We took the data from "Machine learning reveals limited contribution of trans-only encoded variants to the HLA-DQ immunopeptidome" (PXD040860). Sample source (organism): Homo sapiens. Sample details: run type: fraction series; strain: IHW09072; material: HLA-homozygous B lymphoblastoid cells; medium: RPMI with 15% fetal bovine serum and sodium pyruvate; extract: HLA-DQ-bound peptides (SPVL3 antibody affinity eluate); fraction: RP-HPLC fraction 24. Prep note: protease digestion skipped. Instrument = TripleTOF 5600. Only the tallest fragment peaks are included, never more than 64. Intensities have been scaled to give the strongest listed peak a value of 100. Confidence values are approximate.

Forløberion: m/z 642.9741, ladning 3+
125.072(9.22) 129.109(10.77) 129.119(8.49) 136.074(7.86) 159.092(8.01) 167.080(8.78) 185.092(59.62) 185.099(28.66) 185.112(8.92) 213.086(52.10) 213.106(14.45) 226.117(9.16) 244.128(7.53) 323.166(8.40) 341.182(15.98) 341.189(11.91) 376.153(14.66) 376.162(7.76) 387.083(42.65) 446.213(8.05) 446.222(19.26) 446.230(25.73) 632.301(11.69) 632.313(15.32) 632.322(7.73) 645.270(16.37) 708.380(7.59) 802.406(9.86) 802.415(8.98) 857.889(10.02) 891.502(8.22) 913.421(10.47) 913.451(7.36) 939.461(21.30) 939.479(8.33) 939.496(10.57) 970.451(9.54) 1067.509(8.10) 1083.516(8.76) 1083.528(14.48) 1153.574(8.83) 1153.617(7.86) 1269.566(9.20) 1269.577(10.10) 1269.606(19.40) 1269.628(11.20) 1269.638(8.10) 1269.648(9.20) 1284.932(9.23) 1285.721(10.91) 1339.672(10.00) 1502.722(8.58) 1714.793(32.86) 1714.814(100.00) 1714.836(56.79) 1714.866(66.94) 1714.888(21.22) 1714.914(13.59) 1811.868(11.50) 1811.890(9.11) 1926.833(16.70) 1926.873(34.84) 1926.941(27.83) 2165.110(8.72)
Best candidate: DPPDYWTIHGLWPDKS
Match probability: 0.99
Modified residues: none | Chemical formula: C91H123N21O26 | Precursor mass error: +2.9 ppm | Share of listed intensity explained: 35% | Backbone bonds with an ion: 8 of 15 | Precursor neutral mass: 1925.900 Da
Ion assignments: 446.222 [y4] | 632.301 [y5] | 802.406 [y7] | 939.461 [y8] | 1339.672 [y11] | 1502.722 [y12] | 1714.814 [y14] | 1811.868 [y15] | 213.086 [b2] | 185.092 [a2] | 1926.873 [prec] | 341.182 [int(PDK)] | 376.153 [int(PDY)] | 136.074 [immonium Y] | 159.092 [immonium W]